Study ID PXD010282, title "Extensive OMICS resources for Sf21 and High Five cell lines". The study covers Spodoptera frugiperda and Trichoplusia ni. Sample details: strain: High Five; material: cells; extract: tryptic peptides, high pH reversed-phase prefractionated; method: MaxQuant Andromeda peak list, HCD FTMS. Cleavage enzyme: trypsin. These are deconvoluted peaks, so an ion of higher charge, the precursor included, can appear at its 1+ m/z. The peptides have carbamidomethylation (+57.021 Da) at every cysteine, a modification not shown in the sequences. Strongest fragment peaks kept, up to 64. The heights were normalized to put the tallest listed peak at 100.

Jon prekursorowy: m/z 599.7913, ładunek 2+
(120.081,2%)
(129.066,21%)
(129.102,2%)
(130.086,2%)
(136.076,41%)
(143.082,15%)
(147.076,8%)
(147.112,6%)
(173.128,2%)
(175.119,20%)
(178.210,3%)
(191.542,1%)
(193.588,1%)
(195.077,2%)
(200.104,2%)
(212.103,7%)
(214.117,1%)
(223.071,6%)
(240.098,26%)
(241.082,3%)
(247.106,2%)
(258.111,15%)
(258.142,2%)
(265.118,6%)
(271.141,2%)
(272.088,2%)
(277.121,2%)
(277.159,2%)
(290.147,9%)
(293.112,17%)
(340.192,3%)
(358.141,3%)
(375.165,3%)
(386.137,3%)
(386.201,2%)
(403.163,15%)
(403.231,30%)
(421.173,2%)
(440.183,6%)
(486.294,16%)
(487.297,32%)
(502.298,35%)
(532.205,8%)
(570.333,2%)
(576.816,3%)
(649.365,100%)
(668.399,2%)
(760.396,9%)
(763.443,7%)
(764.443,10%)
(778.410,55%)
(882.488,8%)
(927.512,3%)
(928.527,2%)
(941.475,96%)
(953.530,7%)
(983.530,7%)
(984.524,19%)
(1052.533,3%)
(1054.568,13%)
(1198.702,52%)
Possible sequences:
1) EQYEFVLDR (confident, 99%)
Mass error: +1.2 ppm
Explained intensity: 63%
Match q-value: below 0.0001
Protein match: 28S ribosomal protein S22, mitochondrial (LOC113491756, A0A7E5V8U9)
Location: 204-212
Species: Trichoplusia ni
Peak assignments: [(175.119, "y1"), (290.147, "y2"), (403.231, "y3"), (502.298, "y4"), (649.365, "y5"), (778.410, "y6"), (941.475, "y7"), (258.111, "b2"), (421.173, "b3"), (386.201, "y3-17"), (760.396, "y6-18"), (240.098, "b2-18"), (241.082, "b2-17"), (403.163, "b3-18"), (532.205, "b4-18"), (265.118, "internal-YE-28"), (277.121, "internal-EF"), (293.112, "internal-YE"), (440.183, "internal-YEF"), (120.081, "imm. F"), (136.076, "imm. Y")]